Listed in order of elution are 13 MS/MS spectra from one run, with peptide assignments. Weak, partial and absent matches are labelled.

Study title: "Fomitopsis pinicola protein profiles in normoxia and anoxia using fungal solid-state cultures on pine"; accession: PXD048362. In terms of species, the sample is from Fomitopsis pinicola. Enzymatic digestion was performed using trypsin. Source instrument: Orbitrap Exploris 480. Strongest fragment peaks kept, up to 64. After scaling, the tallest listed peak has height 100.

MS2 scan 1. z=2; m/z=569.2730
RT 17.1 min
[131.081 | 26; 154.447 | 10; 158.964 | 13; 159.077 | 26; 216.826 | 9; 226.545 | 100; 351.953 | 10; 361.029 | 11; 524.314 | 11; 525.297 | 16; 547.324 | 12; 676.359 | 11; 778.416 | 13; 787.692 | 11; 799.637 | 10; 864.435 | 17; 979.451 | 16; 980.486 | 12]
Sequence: SADSTETLSAR [90%]
PTMs: none
Precursor mass error: +0.4 ppm
Bonds covered: 4 of 10
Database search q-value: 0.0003
Neutral mass: 1136.531 Da
Residues the ladder does not order: S1-A2, S4-T5, T7-R11
Peak annotations: a2 at 131.081, b2 at 159.077, y5 at 547.324, y6 at 676.359, y8 at 864.435, y9 at 979.451

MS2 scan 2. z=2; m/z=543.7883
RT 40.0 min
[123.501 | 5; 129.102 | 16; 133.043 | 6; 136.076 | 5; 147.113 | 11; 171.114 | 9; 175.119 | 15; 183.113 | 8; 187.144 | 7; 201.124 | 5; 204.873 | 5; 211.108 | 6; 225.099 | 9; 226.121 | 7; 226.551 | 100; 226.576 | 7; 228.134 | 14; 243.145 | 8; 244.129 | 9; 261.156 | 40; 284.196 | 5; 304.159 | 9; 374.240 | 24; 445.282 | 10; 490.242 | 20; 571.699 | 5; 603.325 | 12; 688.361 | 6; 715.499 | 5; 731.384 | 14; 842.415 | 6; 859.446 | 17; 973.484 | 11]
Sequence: LNQQLWER [99%]
PTMs: none
Precursor mass error: +0.2 ppm
Bonds covered: 7 of 7
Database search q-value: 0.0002
Neutral mass: 1085.562 Da
Residues the ladder does not order: none
Peak annotations: y1 at 175.119, b2-NH3 at 211.108, b2 at 228.134, y2 at 304.159, y3 at 490.242, y4 at 603.325, y5 at 731.384, y6-NH3 at 842.415, y6 at 859.446, y7 at 973.484

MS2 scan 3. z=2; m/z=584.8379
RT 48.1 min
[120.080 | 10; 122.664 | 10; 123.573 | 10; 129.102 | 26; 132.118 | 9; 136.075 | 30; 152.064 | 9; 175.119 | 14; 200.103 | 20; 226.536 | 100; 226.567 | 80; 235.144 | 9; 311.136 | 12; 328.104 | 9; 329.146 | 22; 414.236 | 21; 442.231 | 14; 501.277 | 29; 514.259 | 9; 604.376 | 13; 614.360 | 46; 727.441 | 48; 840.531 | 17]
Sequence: AGAEIIIATPGR [99%]
PTMs: none
Precursor mass error: +0.1 ppm
Bonds covered: 6 of 11
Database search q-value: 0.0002
Neutral mass: 1167.661 Da
Residues the ladder does not order: A1-A3, A8-G11
Peak annotations: y1 at 175.119, b3 at 200.103, b4-H2O at 311.136, b4 at 329.146, a5 at 414.236, b5 at 442.231, y5 at 501.277, y6 at 614.360, y7 at 727.441, y8 at 840.531

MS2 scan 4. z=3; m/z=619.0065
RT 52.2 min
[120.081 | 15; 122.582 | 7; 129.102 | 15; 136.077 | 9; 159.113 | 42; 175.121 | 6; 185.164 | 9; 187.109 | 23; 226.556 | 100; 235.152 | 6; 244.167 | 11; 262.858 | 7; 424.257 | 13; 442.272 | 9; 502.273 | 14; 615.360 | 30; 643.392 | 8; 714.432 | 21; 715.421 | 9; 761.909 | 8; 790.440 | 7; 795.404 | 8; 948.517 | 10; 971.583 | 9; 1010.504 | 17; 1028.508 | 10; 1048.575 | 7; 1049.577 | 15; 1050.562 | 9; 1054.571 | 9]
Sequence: SSVHTTSLAGSLVLNNVR [90%]
PTMs: none
Precursor mass error: +0.9 ppm
Bonds covered: 6 of 17
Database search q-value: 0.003
Neutral mass: 1853.998 Da
Residues the ladder does not order: S1-A9, G10-S11, N15-V17
Peak annotations: y1 at 175.121, y4 at 502.273, y5 at 615.360, y6 at 714.432, b8-H2O at 795.404, y9 at 971.583, b11-H2O at 1010.504, b11 at 1028.508

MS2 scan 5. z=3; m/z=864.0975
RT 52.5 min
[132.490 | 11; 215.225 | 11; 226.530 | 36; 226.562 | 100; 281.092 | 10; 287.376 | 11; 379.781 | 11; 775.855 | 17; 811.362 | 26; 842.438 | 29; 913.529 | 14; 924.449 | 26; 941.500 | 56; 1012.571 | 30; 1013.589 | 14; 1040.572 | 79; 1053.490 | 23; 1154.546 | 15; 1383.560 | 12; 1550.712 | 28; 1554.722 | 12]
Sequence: VSERLDAAVVPANNTEITENEYR [90%]
PTMs: none
Precursor mass error: +1.4 ppm
Bonds covered: 7 of 22
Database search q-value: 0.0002
Neutral mass: 2589.271 Da
Residues the ladder does not order: V1-A8, P11-N14, T18-R23
Peak annotations: y13²⁺ at 775.855, y6 at 811.362, b8 at 842.438, y7 at 924.449, b9 at 941.500, b10 at 1040.572, y8 at 1053.490, y9 at 1154.546, y13 at 1550.712

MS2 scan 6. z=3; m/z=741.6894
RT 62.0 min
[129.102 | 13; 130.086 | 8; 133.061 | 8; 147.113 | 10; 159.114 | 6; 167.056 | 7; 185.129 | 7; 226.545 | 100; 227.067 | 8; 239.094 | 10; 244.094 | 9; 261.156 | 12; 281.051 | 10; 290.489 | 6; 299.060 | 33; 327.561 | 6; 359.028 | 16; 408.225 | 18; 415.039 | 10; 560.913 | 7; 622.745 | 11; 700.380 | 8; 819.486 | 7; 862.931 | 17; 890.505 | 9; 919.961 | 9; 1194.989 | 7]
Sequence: DQGAKGDGTTDDTAALQAVFNK [90%]
PTMs: none
Precursor mass error: +0.6 ppm
Bonds covered: 6 of 21
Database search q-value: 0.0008
Neutral mass: 2222.046 Da
Residues the ladder does not order: D1-Q2, G3-A14, L16-V19
Peak annotations: y1-H2O at 129.102, y1-NH3 at 130.086, y1 at 147.113, b2-NH3 at 227.067, b2 at 244.094, y2 at 261.156, y3 at 408.225, b13-H2O²⁺ at 622.745, y7 at 819.486, y8 at 890.505

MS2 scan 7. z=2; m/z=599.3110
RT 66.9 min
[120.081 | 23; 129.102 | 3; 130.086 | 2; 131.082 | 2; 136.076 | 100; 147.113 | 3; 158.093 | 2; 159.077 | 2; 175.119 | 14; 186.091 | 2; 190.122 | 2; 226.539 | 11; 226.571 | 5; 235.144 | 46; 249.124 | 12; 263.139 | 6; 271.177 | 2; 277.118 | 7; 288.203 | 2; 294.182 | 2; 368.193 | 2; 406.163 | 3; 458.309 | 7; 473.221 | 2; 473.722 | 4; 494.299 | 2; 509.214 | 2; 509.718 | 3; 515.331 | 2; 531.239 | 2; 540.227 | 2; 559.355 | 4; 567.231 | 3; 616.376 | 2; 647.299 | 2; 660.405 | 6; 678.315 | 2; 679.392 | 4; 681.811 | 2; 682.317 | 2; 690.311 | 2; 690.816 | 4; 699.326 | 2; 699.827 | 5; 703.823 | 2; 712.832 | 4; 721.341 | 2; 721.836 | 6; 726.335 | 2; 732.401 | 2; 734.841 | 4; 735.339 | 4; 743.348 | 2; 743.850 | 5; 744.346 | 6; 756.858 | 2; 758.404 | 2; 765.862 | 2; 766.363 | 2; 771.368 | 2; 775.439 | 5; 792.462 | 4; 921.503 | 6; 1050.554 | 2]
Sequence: FEEINASLFK [99%]
PTMs: none
Precursor mass error: -0.2 ppm
Bonds covered: 6 of 9
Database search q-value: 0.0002
Neutral mass: 1196.607 Da
Residues the ladder does not order: I4-A6, S7-L8
Peak annotations: immonium F at 120.081, y1-H2O at 129.102, y1-NH3 at 130.086, y1 at 147.113, a2 at 249.124, b2 at 277.118, y2 at 294.182, b3 at 406.163, y4 at 494.299, y7-NH3 at 775.439, y7 at 792.462, y8 at 921.503, y9 at 1050.554

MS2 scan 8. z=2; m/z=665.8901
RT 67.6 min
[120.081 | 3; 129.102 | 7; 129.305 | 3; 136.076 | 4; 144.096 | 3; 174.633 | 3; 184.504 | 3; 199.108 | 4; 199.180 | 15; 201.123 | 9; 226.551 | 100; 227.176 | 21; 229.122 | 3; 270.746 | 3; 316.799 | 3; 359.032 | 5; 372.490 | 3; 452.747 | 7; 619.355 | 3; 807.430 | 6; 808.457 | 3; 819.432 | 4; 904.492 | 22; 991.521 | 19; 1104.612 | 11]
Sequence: LLISPTSPTFVR [90%]
PTMs: none
Precursor mass error: +0.0 ppm
Bonds covered: 5 of 11
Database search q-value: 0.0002
Neutral mass: 1329.766 Da
Residues the ladder does not order: T6-S7, P8-R12
Peak annotations: immonium F at 120.081, internal-PT at 199.108, a2 at 199.180, internal-IS at 201.123, b2 at 227.176, y8²⁺ at 452.747, y5 at 619.355, y7 at 807.430, y8 at 904.492, y9 at 991.521, y10 at 1104.612

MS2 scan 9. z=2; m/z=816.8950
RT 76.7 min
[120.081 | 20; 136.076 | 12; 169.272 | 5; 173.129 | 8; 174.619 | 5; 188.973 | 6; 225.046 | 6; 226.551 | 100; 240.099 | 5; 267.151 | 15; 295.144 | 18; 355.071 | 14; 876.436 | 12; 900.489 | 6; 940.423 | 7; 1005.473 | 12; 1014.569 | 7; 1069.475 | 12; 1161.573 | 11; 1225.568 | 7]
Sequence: FFLGVESANM[+15.9949]AFAGR [90%]
PTMs: oxidation on M10
Precursor mass error: -0.7 ppm
Bonds covered: 4 of 14
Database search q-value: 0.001
Neutral mass: 1631.775 Da
Residues the ladder does not order: G4-V5, S7-R15
Peak annotations: immonium F at 120.081, a2 at 267.151, b2 at 295.144, y9-CH4SO at 876.436, y9 at 940.423, y10-CH4SO at 1005.473, y10 at 1069.475, y12 at 1225.568

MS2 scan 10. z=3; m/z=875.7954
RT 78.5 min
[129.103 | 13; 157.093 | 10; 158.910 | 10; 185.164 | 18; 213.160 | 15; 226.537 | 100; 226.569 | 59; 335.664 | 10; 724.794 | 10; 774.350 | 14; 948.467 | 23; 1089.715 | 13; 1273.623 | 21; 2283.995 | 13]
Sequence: VIGVTPLNGEGITTPDLPYYNVHR [60%]
Neutral mass: 2624.364 Da
Peak annotations: a2 at 185.164, b2 at 213.160, y7 at 948.467, y10 at 1273.623

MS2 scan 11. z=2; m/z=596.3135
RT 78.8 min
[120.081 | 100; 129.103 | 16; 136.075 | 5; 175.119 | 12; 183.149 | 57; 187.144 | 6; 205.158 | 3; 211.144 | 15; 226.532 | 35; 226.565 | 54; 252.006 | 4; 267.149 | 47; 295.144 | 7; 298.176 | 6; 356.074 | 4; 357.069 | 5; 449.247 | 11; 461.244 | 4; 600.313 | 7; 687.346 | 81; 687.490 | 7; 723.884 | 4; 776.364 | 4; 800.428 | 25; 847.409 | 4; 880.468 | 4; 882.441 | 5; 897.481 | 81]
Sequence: FFPISYYVR [99%]
PTMs: none
Precursor mass error: +0.0 ppm
Bonds covered: 5 of 8
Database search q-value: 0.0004
Neutral mass: 1190.612 Da
Residues the ladder does not order: Y6-V8
Peak annotations: immonium F at 120.081, immonium Y at 136.075, y1 at 175.119, internal-PI-CO at 183.149, internal-PI at 211.144, a2 at 267.149, b2 at 295.144, internal-PIS at 298.176, y7²⁺ at 449.247, y4 at 600.313, y5 at 687.346, y6 at 800.428, y7 at 897.481

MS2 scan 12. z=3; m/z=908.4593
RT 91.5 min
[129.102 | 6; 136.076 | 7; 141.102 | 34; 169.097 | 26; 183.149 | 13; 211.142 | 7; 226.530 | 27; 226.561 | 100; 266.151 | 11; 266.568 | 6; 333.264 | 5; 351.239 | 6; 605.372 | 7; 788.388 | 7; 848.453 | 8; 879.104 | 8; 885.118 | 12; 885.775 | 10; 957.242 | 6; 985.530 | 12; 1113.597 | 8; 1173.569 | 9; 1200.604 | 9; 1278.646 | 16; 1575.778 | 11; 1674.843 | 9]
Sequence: APPIYATTSFVFNNSQHGADLFGLR [90%]
PTMs: none
Precursor mass error: +2.1 ppm
Bonds covered: 9 of 24
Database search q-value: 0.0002
Neutral mass: 2722.356 Da
Residues the ladder does not order: A1-P2, I4-F10, F12-N14, G18-D20, L21-R25
Peak annotations: immonium Y at 136.076, a2 at 141.102, b2 at 169.097, b3 at 266.151, y5 at 605.372, y14²⁺ at 788.388, y8 at 848.453, y9 at 985.530, y10 at 1113.597, y11 at 1200.604, y14 at 1575.778, y15 at 1674.843

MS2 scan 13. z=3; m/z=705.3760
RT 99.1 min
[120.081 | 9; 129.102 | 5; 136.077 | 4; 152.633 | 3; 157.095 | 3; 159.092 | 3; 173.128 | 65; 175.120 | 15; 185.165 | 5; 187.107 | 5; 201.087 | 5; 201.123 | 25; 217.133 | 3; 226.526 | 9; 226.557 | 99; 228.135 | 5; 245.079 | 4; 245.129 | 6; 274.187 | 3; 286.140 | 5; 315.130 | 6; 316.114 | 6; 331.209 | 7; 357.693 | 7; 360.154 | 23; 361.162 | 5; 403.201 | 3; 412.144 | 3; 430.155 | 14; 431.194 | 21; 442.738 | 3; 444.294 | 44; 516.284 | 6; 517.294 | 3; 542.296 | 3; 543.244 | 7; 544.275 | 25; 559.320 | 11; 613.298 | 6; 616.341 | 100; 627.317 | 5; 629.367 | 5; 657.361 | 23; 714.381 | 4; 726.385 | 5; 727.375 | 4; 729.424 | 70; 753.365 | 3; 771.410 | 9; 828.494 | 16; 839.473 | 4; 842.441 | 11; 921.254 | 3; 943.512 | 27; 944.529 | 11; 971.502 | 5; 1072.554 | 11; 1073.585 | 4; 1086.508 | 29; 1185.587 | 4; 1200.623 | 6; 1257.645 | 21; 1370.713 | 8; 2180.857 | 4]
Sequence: TVPFDALLGGAEDVLGDLGVR [99%]
PTMs: none
Precursor mass error: +0.3 ppm
Bonds covered: 14 of 20
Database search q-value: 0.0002
Neutral mass: 2113.106 Da
Residues the ladder does not order: T1-V2, P3-L7, G10-A11
Peak annotations: immonium F at 120.081, a2 at 173.128, y1 at 175.120, internal-AE at 201.087, b2 at 201.123, internal-PF-CO at 217.133, internal-LGG at 228.135, internal-ED at 245.079, internal-PF at 245.129, y2 at 274.187, internal-LGD at 286.140, internal-GGAE at 315.130, internal-AED at 316.114, y3 at 331.209, internal-PFD at 360.154, internal-PFDA at 431.194, y4 at 444.294, y5-NH3 at 542.296, internal-PFDAL at 544.275, y5 at 559.320, b6-H2O at 613.298, y6 at 616.341, internal-PFDALL at 657.361, b7-H2O at 726.385, y7 at 729.424, y8 at 828.494, b8-H2O at 839.473, y9 at 943.512, y10 at 1072.554, y12 at 1200.623, y13 at 1257.645, y14 at 1370.713